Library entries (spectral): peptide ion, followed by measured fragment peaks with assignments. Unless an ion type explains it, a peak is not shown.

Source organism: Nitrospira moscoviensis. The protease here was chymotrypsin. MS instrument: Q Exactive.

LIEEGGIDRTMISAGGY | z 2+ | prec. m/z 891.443
131.08 6 int SA-CO
136.08 34 immonium Y
159.08 12 int SA
182.08 59 y1
186.09 7 int AGG
199.18 100 a2
215.14 5 int IE-CO
216.10 10 int SAG
227.18 41 b2
239.10 31 y2
241.08 6 int EE-H2O
243.13 10 int IE
259.09 7 int EE
273.12 12 int SAGG
296.12 23 y3
356.22 11 b3
367.16 8 y4
454.19 10 y5
955.47 12 y9
983.52 5 b9
1070.50 9 y10
1084.56 7 b10
1187.61 10 a11
1215.60 17 b11
1240.61 7 y12
1297.62 26 y13
1300.70 21 a12
1328.69 14 b12
1415.72 6 b13
1426.66 13 y14
1537.70 6 y15-H2O
1555.71 23 y15
Confidence: 0.99

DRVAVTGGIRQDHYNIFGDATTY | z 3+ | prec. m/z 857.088
182.08 70 y1
185.09 33 int TT-H2O
200.14 17 int NI-CO
203.10 41 int TT
228.13 17 int NI
255.11 19 b2-NH3
265.12 20 y2-H2O
283.13 100 y2
320.12 27 int FGD
577.33 16 b11^2+
634.84 90 b12^2+
703.37 79 b13^2+
784.90 40 b14^2+
833.41 24 b15-NH3^2+
841.92 98 b15^2+
898.47 38 b16^2+
972.00 22 b17^2+
1000.51 20 b18^2+
1001.01 29 b18^2+ isotope
1049.52 19 b19-NH3^2+
1058.03 81 b19^2+
1093.54 24 b20^2+
1268.68 19 b12
Confidence: 0.99

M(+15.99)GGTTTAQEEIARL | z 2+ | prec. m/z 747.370
112.09 14 immonium R-NH3
141.07 21 b2-CH4SO
177.07 14 a2
198.09 33 b3-CH4SO
205.06 100 b2
262.09 42 b3
288.20 23 y2
299.14 13 b4-CH4SO
345.12 31 b4-H2O
359.24 41 y3
363.14 14 b4
472.33 37 y4
601.37 30 y5
730.42 47 y6
841.45 18 y7-NH3
858.47 68 y7
929.51 89 y8
1030.56 74 y9
1131.60 60 y10
1232.66 24 y11
Confidence: 0.99

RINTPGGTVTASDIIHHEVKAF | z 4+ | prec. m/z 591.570
166.09 50 y1
173.09 35 int TA
173.13 34 int TV-CO
183.11 17 y3^2+
200.14 19 int KA
201.12 29 int TV
237.12 21 y2
365.22 37 y3
375.15 24 int TASD
384.23 31 b3
390.21 21 b8-H2O^2+
457.29 33 a4
467.27 25 b4-H2O
485.28 92 b4
639.36 36 b6
648.34 19 y11^2+
683.86 23 y12^2+
684.37 23 y12^2+ isotope
696.38 56 b7
730.38 26 y6
734.38 26 y13^2+
769.43 45 a8
779.42 77 b8-H2O
797.43 100 b8
867.44 27 y7
Confidence: 0.99